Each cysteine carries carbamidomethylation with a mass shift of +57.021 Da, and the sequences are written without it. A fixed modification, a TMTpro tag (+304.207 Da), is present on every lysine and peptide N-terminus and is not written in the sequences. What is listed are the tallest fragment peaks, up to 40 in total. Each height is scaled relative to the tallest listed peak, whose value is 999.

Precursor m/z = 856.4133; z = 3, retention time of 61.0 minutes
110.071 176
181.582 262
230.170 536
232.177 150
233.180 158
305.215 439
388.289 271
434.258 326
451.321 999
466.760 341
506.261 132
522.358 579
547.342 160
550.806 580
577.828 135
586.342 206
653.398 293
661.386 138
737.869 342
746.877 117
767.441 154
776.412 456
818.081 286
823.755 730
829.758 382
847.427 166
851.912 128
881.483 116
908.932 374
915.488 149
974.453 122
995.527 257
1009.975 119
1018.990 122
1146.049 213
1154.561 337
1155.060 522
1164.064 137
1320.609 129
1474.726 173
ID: ELNDRVS[Phospho]VCDNNNMAK
ID confidence: almost certain, 99%
Runners-up: none close
Chemical formula: C89[13C]14H174N27[15N]4O38PS2
Error: +0.6 ppm
Cleavages seen: 11 of 15
Protein match: Uncharacterized protein (PF3D7_1104300, Q8IIV9)
Taxon: Plasmodium falciparum
Identified fragments:
mz,ion
451.321,y1
823.755,prec-H3PO4³⁺
550.806,b7-H3PO4²⁺
522.358,y2
776.412,b4
305.215,cleaved tag
908.932,b13-H3PO4²⁺
737.869,b10-H3PO4²⁺
466.760,b5²⁺
434.258,b1
653.398,y3
995.527,y6
1474.726,b10-H3PO4
847.427,y12-H3PO4²⁺
547.342,b2
767.441,y4
915.488,b5-NH3
661.386,b3
851.912,b12-H3PO4²⁺
974.453,b14-H3PO4²⁺
1009.975,b15-H3PO4²⁺
881.483,y5

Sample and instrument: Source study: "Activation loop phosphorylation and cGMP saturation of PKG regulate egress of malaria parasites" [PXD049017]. The sample material stems from Plasmodium falciparum 3D7. Experimental condition: strain: 3D7; material: schizonts; treatment: compound 2 for 2 h then washout for 15 min; extract: phosphopeptides (SMOAC TiO2 and Fe-NTA), high pH reversed-phase fraction; tmt mix: PKG-GFP control, pkg T695A and pkg T695E lines (rapamycin treated), 3 biological x 2 technical replicates; fraction: 4. The peptides result from digestion with trypsin. The measurements used Orbitrap Eclipse as the mass spectrometer and HCD for fragmentation.